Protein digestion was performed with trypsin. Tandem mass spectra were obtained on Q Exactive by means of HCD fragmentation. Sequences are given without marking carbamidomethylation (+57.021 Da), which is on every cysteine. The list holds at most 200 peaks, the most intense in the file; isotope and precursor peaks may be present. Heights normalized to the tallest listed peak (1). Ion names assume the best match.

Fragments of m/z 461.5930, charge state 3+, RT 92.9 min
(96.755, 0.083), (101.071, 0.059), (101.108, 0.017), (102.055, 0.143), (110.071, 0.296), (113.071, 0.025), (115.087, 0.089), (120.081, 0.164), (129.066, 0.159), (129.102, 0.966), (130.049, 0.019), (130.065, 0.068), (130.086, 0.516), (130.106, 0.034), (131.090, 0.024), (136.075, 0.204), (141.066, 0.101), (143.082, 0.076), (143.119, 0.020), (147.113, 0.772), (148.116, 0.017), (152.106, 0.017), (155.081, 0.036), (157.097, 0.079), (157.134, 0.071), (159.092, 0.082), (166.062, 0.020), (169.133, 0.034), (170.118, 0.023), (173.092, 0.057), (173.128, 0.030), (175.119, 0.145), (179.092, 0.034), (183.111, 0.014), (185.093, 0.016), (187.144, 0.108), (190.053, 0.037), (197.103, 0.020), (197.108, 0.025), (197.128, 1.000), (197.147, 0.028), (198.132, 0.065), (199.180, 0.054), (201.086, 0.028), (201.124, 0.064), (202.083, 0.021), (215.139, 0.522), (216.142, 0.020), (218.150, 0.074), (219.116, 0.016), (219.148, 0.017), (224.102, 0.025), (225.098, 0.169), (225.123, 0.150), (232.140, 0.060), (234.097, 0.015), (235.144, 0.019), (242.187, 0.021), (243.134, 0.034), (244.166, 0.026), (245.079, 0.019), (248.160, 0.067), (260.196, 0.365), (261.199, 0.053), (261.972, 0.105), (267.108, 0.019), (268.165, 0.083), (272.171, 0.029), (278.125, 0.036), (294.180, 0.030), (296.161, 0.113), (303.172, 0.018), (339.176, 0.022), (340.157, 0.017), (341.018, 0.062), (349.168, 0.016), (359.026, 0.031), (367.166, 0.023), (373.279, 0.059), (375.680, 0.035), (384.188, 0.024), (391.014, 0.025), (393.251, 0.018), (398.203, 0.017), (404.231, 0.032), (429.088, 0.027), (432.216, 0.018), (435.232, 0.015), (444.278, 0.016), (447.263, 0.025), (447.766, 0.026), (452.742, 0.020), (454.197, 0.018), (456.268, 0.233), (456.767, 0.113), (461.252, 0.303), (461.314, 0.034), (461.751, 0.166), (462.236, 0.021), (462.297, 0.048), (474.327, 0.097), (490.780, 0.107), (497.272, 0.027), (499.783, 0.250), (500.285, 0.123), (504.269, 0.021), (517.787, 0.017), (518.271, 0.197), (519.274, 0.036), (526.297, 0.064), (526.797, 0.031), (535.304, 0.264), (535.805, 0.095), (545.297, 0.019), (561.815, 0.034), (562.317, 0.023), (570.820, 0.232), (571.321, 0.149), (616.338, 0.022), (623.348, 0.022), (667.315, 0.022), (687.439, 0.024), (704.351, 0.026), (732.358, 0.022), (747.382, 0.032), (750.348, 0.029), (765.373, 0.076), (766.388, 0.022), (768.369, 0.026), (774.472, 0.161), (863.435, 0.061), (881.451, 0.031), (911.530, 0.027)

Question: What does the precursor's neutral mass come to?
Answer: Computed: 1381.757 Da. Method: (m/z − 1.00728) × 3.

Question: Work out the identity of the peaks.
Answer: y1 +K (147.113), y2 +I (260.196), y3 +I (373.279), y3(2+) (187.144), y4 +T (474.327), y6 +NV (687.439), y7 +S (774.472), y8 +H (911.530), y8(2+) (456.268), y9(2+) +S (499.783), y10(2+) +A (535.304), y11(2+) +A (570.820), b2 +EL (243.134), y1-H2O (129.102), y1-NH3 (130.086), y2-H2O (242.187), y8-H2O(2+) (447.263), y9-H2O(2+) (490.780), y10-H2O(2+) (526.297), y11-H2O(2+) (561.815), b2-H2O (225.123), b3-H2O (296.161), a1 (102.055), a2 (215.139), int(AA-CO) (115.087), int(AA) (143.082), int(VT-CO) (173.128), int(VT-H2O) (183.111), int(SH-CO) (197.103), int(VT) (201.124), int(SN) (202.083), int(SH) (225.098), immonium K (101.108), immonium H (110.071), y1-NH3 13C (131.090), y1 13C (148.116), a2 13C (216.142), y2 13C (261.199), y8-H2O(2+) 13C (447.766), y8(2+) 13C (456.767), y9(2+) 13C (500.285), y10-H2O(2+) 13C (526.797), y10(2+) 13C (535.805), y11-H2O(2+) 13C (562.317), y11(2+) 13C (571.321)

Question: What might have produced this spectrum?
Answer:
#1 ELAASHSNVTIIK | 99%

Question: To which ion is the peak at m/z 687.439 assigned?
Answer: m/z 687.439: y6, the last 6 residues (NVTIIK), charge 1+.

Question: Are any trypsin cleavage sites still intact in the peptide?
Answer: None.

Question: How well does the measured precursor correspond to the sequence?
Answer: The calculated m/z equals 461.5928; accordingly, the error equals +0.5 ppm.